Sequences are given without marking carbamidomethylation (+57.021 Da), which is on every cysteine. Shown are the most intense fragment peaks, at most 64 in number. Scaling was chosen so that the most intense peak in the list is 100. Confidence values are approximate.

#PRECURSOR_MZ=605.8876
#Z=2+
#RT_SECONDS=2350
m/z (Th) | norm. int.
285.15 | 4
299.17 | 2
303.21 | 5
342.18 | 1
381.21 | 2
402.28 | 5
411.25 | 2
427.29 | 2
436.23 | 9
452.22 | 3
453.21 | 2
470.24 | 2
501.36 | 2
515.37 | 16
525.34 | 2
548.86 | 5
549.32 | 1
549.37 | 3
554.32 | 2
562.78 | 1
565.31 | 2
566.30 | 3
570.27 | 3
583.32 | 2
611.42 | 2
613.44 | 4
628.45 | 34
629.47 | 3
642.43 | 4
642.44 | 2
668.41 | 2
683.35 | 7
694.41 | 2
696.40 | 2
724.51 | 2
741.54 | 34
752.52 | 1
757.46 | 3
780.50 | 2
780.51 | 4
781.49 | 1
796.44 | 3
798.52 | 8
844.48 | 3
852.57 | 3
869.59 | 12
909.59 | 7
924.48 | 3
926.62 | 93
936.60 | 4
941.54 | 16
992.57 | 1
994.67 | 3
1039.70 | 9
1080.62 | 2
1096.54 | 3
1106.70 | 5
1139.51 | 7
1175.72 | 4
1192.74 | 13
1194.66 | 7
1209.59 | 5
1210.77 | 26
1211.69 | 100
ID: NGIGQLLLVRK
Conf.: 99%
PTMs: none
Molecular formula: C54H99N17O14
Calculated mass: 1209.7557 Da
Intensity explained: 53%
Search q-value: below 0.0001
Species: Chryseobacterium nematophagum
What each peak is: 285.15 [b3], 299.17 [int IGQ], 303.21 [y2], 342.18 [b4], 402.28 [y3], 452.22 [b5-H2O], 453.21 [b5-NH3], 470.24 [b5], 515.37 [y4], 548.86 [y10++], 565.31 [b6-H2O], 566.30 [b6-NH3], 583.32 [b6], 611.42 [y5-NH3], 628.45 [y5], 668.41 [a7], 696.40 [b7], 724.51 [y6-NH3], 741.54 [y6], 852.57 [y7-NH3], 869.59 [y7], 909.59 [y8-NH3], 926.62 [y8], 1039.70 [y9], 1210.77 [precursor]

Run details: The sample was taken from Chryseobacterium nematophagum. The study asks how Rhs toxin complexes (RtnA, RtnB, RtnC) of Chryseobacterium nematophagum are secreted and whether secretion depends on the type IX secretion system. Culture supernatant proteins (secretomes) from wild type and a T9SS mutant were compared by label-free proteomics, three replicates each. Experimental condition: material: culture supernatant (secreted proteins); genotype: wild type; time: overnight culture; extract: TCA precipitation. Proteolysis: trypsin. Which instrument? timsTOF HT.